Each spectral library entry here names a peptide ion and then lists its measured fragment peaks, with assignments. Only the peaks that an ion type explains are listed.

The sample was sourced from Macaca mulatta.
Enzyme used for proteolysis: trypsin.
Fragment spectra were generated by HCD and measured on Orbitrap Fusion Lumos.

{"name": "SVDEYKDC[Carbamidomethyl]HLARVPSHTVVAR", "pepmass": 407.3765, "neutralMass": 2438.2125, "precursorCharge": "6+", "m_z": [159.113,175.119,187.108,246.156,345.226,444.295,481.615,545.342,573.302,596.856,616.005,653.397,670.348], "ab": [1000,230,128,157,784,399,74,245,157,73,84,108,74], "label": ["a2","y1","b2","y2","y3","y4","y13^3","y5","y15^3","y11^2","y16^3","y12^2","y17^3"]}
Reliability: 99%